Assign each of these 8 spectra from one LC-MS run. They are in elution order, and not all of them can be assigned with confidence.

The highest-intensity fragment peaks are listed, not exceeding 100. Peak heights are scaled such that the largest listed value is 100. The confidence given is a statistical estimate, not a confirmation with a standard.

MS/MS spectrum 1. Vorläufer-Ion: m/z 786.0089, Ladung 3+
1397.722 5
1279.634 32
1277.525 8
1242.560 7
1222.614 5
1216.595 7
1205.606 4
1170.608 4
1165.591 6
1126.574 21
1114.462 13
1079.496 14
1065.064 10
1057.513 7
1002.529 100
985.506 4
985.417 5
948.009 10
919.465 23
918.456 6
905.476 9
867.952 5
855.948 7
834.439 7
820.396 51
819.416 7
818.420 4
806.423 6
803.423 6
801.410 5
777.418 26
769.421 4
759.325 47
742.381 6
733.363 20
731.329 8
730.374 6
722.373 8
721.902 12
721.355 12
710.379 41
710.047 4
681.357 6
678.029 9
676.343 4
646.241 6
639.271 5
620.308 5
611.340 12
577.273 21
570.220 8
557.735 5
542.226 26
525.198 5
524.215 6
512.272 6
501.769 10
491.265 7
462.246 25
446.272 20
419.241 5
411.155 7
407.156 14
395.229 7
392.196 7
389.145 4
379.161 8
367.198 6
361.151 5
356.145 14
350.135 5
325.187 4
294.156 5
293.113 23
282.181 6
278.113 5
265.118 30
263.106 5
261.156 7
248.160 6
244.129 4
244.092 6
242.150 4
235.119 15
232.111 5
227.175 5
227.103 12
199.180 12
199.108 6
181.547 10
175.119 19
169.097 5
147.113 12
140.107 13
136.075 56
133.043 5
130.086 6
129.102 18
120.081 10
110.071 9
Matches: {"FGSHC(+57.02)GIPEEYC(+57.02)VSGVN(+0.98)TWR": "almost certain"}
Share of listed intensity explained: 32%; Order not shown by the fragments: F1-G6, P8-E9, T18-W19
Peak annotations: [(175.119, "y(1) +R"), (462.246, "y(3) +TW"), (577.273, "y(4) +N(+0.98)"), (676.343, "y(5) +V"), (733.363, "y(6) +G"), (820.396, "y(7) +S"), (919.465, "y(8) +V"), (1079.496, "y(9) +C(+57.02)"), (1242.560, "y(10) +Y"), (646.241, "b(6)"), (759.325, "b(7) +I"), (985.417, "b(9) +PE"), (1114.462, "b(10) +E"), (557.735, "b(10) 2+"), (1277.525, "b(11) +Y"), (639.271, "b(11) 2+"), (731.329, "a(7)"), (244.129, "internal VSG"), (356.145, "internal PEE"), (110.071, "imm(H)"), (120.081, "imm(F)"), (133.043, "imm(C(cam))"), (136.075, "imm(Y)")]

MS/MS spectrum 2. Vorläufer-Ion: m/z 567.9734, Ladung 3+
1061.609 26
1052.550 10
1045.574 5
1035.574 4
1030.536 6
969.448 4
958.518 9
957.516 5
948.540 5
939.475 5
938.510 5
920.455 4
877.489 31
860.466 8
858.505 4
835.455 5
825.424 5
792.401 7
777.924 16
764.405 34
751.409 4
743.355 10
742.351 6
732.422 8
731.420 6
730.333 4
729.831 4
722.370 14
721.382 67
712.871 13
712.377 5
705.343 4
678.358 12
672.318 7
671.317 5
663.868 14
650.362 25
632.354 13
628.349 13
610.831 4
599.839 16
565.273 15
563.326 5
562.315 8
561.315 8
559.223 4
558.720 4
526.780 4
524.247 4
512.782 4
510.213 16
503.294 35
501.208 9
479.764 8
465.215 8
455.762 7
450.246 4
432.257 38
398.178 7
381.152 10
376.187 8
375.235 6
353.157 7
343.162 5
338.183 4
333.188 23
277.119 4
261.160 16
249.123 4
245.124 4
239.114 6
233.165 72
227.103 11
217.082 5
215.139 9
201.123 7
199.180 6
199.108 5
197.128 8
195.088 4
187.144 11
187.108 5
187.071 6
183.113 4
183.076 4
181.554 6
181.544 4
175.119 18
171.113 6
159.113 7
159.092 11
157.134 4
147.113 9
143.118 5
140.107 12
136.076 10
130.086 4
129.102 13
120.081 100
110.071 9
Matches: {"FLDAGHK(+56.03)LNFAVASR": "highly likely"}
Share of listed intensity explained: 60%; Order not shown by the fragments: A13-S14
Peak annotations: [(175.119, "y(1) +R"), (333.188, "y(3) +AS"), (432.257, "y(4) +V"), (503.294, "y(5) +A"), (650.362, "y(6) +F"), (764.405, "y(7) +N"), (877.489, "y(8) +L"), (1061.609, "y(9) +K(+56.03)"), (599.839, "y(10) 2+ +H"), (628.349, "y(11) 2+ +G"), (663.868, "y(12) 2+ +A"), (721.382, "y(13) 2+ +D"), (777.924, "y(14) 2+ +L"), (261.160, "b(2) +FL"), (376.187, "b(3) +D"), (825.424, "b(7)"), (938.510, "b(8) +L"), (1052.550, "b(9) +N"), (526.780, "b(9) 2+"), (245.124, "y(2)-NH3"), (632.354, "y(6)-H2O"), (860.466, "y(8)-NH3"), (712.871, "y(13)-NH3 2+"), (712.377, "b(13)-NH3 2+"), (233.165, "a(2)"), (143.118, "internal AV-CO"), (171.113, "internal AV"), (187.071, "internal DA"), (195.088, "internal GH"), (381.152, "internal DAGH"), (450.246, "internal AGHK(+56.03)"), (110.071, "imm(H)"), (120.081, "imm(F)")]

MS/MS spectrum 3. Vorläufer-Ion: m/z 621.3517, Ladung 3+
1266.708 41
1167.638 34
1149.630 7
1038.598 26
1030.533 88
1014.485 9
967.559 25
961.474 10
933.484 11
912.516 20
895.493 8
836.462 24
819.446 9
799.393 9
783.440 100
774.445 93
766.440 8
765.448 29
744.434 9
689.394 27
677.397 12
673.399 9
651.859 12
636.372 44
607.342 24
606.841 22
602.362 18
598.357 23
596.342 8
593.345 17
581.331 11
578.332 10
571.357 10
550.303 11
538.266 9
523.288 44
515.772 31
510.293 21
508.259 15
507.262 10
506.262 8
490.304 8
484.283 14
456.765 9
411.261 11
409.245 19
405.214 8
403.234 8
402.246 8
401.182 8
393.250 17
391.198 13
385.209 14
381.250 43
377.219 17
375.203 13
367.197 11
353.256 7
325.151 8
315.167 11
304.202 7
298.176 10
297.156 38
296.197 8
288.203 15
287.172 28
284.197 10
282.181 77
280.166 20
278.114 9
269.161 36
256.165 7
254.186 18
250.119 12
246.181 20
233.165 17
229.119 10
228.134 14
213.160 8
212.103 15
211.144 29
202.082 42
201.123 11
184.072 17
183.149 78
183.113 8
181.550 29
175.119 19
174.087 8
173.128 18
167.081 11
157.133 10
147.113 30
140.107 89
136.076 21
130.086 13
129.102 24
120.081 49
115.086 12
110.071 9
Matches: {"GGSLPK(+56.03)VEAK(+56.03)FINYVK": "highly likely"}
Share of listed intensity explained: 47%; Order not shown by the fragments: G1-S3, P5-K6
Peak annotations: [(147.113, "y(1) +K"), (246.181, "y(2) +V"), (409.245, "y(3) +Y"), (523.288, "y(4) +N"), (636.372, "y(5) +I"), (783.440, "y(6) +F"), (967.559, "y(7) +K(+56.03)"), (484.283, "y(7) 2+"), (1038.598, "y(8) +A"), (1167.638, "y(9) +E"), (1266.708, "y(10) +V"), (774.445, "y(12) 2+ +PK(+56.03)"), (202.082, "b(3) +GGS"), (315.167, "b(4) +L"), (596.342, "b(6) +PK(+56.03)"), (895.493, "b(9) +VEA"), (129.102, "y(1)-H2O"), (130.086, "y(1)-NH3"), (506.262, "y(4)-NH3"), (1149.630, "y(9)-H2O"), (184.072, "b(3)-H2O"), (297.156, "b(4)-H2O"), (578.332, "b(6)-H2O"), (677.397, "b(7)-H2O"), (174.087, "a(3)"), (287.172, "a(4)"), (280.166, "internal SLP-H2O"), (298.176, "internal SLP"), (367.197, "internal EAK(+56.03)-H2O"), (375.203, "internal FIN"), (381.250, "internal PK(+56.03)V"), (385.209, "internal EAK(+56.03)"), (391.198, "internal INY"), (403.234, "internal AK(+56.03)F"), (510.293, "internal PK(+56.03)VE"), (538.266, "internal FINY"), (581.331, "internal PK(+56.03)VEA"), (765.448, "internal PK(+56.03)VEAK(+56.03)"), (120.081, "imm(F)"), (136.076, "imm(Y)")]

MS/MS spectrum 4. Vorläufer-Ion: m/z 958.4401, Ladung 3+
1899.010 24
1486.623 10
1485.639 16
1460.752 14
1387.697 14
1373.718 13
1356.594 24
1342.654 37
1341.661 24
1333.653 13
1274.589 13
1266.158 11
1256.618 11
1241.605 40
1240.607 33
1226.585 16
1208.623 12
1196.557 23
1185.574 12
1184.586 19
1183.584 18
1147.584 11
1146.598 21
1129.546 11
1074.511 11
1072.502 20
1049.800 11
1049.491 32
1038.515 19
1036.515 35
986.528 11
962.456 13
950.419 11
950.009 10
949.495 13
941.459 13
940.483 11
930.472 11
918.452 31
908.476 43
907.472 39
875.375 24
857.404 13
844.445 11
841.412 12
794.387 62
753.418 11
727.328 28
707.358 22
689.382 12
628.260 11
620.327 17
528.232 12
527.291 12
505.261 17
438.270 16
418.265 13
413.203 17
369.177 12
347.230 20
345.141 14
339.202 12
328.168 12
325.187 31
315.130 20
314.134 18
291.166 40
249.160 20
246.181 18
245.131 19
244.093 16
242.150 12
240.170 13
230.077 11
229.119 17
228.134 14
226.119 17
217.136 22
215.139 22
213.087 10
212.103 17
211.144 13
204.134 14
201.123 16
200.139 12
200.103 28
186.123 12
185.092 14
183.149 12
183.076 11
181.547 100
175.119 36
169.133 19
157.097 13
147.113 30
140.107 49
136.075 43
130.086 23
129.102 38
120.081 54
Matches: {"LMSSN(+0.98)STDLPLNIEC(+57.02)FMNDK(+56.03)DVSGK as its M+1 isotope": "less likely", "LMSSNSTDLPLN(+0.98)IEC(+57.02)FMNDK(+56.03)DVSGK as its M+1 isotope": "less likely"}
Peak annotations (top candidate): [(147.113, "y(1) +K"), (204.134, "y(2) +G"), (291.166, "y(3) +S"), (505.261, "y(5) +DV"), (689.382, "y(6) +K(+56.03)"), (918.452, "y(8) +ND"), (1049.491, "y(9) +M"), (1196.557, "y(10) +F"), (1356.594, "y(11) +C(+57.02)"), (1485.639, "y(12) +E"), (245.131, "b(2) +LM"), (950.419, "b(9)"), (1274.589, "b(12) +PLN"), (129.102, "y(1)-H2O"), (130.086, "y(1)-NH3"), (186.123, "y(2)-H2O"), (217.136, "a(2)"), (120.081, "imm(F)")]

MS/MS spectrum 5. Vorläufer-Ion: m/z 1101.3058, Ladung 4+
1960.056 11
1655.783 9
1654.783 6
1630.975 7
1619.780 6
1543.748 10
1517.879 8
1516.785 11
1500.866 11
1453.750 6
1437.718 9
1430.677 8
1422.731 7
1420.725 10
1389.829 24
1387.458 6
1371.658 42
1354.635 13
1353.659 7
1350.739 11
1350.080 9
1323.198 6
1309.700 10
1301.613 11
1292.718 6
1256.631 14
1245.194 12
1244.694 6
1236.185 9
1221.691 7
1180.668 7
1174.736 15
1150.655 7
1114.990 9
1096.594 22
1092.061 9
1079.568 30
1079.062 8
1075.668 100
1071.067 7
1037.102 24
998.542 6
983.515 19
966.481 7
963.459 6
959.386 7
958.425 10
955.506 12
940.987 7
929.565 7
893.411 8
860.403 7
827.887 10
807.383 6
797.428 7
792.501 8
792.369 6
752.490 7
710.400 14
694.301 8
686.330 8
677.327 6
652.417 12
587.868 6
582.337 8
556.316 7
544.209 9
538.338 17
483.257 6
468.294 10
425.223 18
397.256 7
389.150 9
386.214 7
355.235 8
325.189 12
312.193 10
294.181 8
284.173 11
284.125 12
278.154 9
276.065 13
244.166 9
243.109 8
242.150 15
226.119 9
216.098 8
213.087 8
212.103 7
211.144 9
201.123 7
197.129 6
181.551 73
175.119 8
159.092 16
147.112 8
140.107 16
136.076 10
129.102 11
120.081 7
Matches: {"QTRPVQSWLC(+57.02)DPDAMEQGETPLTMLQSQVPNIVK(+56.03)ALHK": "highly likely"}
Share of listed intensity explained: 62%; Order not shown by the fragments: Q1-R3, P4-V5, P12-D13, G18-E19, P21-M24, S27-Q28, P30-V33
Peak annotations: [(147.112, "y(1) +K"), (284.173, "y(2) +H"), (397.256, "y(3) +L"), (468.294, "y(4) +A"), (652.417, "y(5) +K(+56.03)"), (1075.668, "y(9)"), (538.338, "y(9) 2+"), (1174.736, "y(10) +V"), (587.868, "y(10) 2+"), (1389.829, "y(12) +SQ"), (1517.879, "y(13) +Q"), (1630.975, "y(14) +L"), (1037.102, "y(18) 2+"), (1180.668, "y(21) 2+ +GET"), (1244.694, "y(22) 2+ +Q"), (386.214, "b(3) +QTR"), (582.337, "b(5) +PV"), (710.400, "b(6) +Q"), (797.428, "b(7) +S"), (983.515, "b(8) +W"), (1096.594, "b(9) +L"), (1256.631, "b(10) +C(+57.02)"), (1371.658, "b(11) +D"), (686.330, "b(11) 2+"), (792.369, "b(13) 2+ +PD"), (1654.783, "b(14) +A"), (827.887, "b(14) 2+"), (893.411, "b(15) 2+ +M"), (1114.990, "b(19) 2+"), (129.102, "y(1)-H2O"), (1500.866, "y(13)-NH3"), (1236.185, "y(22)-NH3 2+"), (212.103, "b(2)-H2O"), (213.087, "b(2)-NH3"), (966.481, "b(8)-NH3"), (483.257, "b(8)-H2O 2+"), (1079.568, "b(9)-NH3"), (1353.659, "b(11)-H2O"), (1354.635, "b(11)-NH3"), (677.327, "b(11)-H2O 2+"), (1655.783, "b(29)-NH3 2+"), (197.129, "internal PV"), (211.144, "internal PL"), (216.098, "internal QS"), (242.150, "internal LQ"), (276.065, "internal C(+57.02)D"), (284.125, "internal PDA"), (294.181, "internal TPL-H2O"), (312.193, "internal TPL"), (325.189, "internal PVQ"), (355.235, "internal VK(+56.03)A"), (389.150, "internal LC(+57.02)D"), (544.209, "internal PDAME"), (556.316, "internal PLTML"), (159.092, "imm(W)"), (1245.194, "y(22) 2+ iso1")]

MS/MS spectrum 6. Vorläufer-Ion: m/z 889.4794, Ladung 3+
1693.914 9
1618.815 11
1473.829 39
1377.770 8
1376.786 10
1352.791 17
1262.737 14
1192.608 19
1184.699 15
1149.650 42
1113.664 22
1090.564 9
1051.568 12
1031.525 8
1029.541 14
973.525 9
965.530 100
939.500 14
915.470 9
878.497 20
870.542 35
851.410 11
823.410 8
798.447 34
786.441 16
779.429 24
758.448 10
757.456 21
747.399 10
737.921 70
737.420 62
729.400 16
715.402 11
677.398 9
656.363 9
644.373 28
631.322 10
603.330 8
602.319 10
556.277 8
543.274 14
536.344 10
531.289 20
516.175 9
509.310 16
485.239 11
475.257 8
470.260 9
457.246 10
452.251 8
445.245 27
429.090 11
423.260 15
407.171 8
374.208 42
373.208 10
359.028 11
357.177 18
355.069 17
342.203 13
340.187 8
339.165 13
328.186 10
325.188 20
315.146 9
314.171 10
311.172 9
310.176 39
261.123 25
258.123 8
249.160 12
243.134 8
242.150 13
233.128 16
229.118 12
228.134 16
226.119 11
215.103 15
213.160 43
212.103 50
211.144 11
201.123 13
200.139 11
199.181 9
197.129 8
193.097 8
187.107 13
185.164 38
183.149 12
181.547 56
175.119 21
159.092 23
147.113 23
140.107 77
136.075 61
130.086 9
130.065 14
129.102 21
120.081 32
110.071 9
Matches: {"IVEPYIAWGYPNLK(+56.03)SVNELIYK as its M+1 isotope": "highly likely"}
Share of listed intensity explained: 49%; Order not shown by the fragments: I1-V2, P4-Y5, N17-E18
Peak annotations: [(147.113, "y(1) +K"), (310.176, "y(2) +Y"), (423.260, "y(3) +I"), (536.344, "y(4) +L"), (779.429, "y(6) +NE"), (878.497, "y(7) +V"), (965.530, "y(8) +S"), (1149.650, "y(9) +K(+56.03)"), (1262.737, "y(10) +L"), (1376.786, "y(11) +N"), (1473.829, "y(12) +P"), (737.420, "y(12) 2+"), (1693.914, "y(14) +GY"), (213.160, "b(2) +IV"), (342.203, "b(3) +E"), (602.319, "b(5) +PY"), (715.402, "b(6) +I"), (786.441, "b(7) +A"), (1029.541, "b(9) +WG"), (1192.608, "b(10) +Y"), (129.102, "y(1)-H2O"), (130.086, "y(1)-NH3"), (185.164, "a(2)"), (758.448, "a(7)"), (315.146, "internal AWG"), (325.188, "internal PNL"), (339.165, "internal NEL-H2O"), (357.177, "internal NEL"), (374.208, "internal PYI"), (407.171, "internal WGY"), (445.245, "internal PYIA"), (470.260, "internal NELI"), (509.310, "internal PNLK(+56.03)"), (631.322, "internal PYIAW"), (136.075, "imm(Y)"), (159.092, "imm(W)"), (737.921, "y(12) 2+ iso1")]

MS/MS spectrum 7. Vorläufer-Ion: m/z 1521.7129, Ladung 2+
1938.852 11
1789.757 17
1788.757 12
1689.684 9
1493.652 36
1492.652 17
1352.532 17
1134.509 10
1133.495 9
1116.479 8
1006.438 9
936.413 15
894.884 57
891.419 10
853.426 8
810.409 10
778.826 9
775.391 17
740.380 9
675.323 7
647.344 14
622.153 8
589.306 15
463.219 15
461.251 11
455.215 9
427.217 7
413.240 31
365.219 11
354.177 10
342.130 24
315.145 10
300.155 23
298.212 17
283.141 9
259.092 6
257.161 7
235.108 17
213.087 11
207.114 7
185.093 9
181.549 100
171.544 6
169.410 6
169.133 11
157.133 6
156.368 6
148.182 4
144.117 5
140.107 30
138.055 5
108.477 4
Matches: {"SFIK(+56.03)DYPVVSIEDPFDQDDWGAWQK as its M+1 isotope": "about even"}
Peak annotations: [(461.251, "y(3) +WQK"), (589.306, "y(5) +GA"), (775.391, "y(6) +W"), (1133.495, "y(9) +QDD"), (1492.652, "y(12) +PFD"), (235.108, "b(2) +SF"), (647.344, "b(5) +IK(+56.03)D"), (810.409, "b(6) +Y"), (257.161, "y(2)-H2O"), (1116.479, "y(9)-NH3"), (207.114, "a(2)"), (1493.652, "y(12) iso1")]

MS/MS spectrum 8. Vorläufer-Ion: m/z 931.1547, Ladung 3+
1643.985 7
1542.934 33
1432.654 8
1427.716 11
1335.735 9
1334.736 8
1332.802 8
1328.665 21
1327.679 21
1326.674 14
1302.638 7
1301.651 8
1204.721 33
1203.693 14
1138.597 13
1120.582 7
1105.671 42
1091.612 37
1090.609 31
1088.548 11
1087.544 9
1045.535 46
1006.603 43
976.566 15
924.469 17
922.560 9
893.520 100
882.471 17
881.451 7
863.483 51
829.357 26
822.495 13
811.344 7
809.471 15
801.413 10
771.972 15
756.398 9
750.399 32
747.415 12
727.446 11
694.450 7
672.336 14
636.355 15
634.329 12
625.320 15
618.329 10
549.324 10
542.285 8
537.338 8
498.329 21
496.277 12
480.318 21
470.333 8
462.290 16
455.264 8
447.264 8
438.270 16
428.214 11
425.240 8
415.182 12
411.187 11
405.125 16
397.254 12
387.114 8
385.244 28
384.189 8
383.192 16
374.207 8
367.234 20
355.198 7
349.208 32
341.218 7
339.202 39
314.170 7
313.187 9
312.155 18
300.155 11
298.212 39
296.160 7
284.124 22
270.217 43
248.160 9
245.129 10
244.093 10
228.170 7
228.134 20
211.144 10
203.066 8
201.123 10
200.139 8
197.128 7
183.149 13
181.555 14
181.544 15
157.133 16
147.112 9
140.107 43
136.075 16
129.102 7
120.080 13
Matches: {"K(+56.03)ISIPVDISDSDMMLNIINSSITTK": "highly likely"}
Share of listed intensity explained: 37%; Order not shown by the fragments: K1-I2, P5-V6, S9-D12
Peak annotations: [(147.112, "y(1) +K"), (248.160, "y(2) +T"), (349.208, "y(3) +T"), (462.290, "y(4) +I"), (549.324, "y(5) +S"), (636.355, "y(6) +S"), (750.399, "y(7) +N"), (863.483, "y(8) +I"), (976.566, "y(9) +I"), (1090.609, "y(10) +N"), (1203.693, "y(11) +L"), (1334.736, "y(12) +M"), (298.212, "b(2) +K(+56.03)I"), (385.244, "b(3) +S"), (498.329, "b(4) +I"), (694.450, "b(6) +PV"), (809.471, "b(7) +D"), (922.560, "b(8) +I"), (1326.674, "b(12)"), (129.102, "y(1)-H2O"), (367.234, "b(3)-H2O"), (480.318, "b(4)-H2O"), (157.133, "a(1)"), (270.217, "a(2)"), (470.333, "a(4)"), (312.155, "internal PVD"), (341.218, "internal LNI"), (405.125, "internal SDSD"), (425.240, "internal IPVD"), (455.264, "internal NIIN"), (1091.612, "y(10) iso1"), (1327.679, "b(12) iso1"), (1335.735, "y(12) iso1")]

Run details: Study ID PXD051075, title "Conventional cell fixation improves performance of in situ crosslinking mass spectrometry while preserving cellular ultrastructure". Species in the dataset: Escherichia coli and Homo sapiens. Sample details: strain: A549; material: cells; treatment: no fixation; dose: 1 mM labeling reagent; time: 30 min labeling; medium: Ham's F-12K with 10% FBS. The digesting enzyme was trypsin. How were the spectra acquired? On Orbitrap Eclipse, using HCD.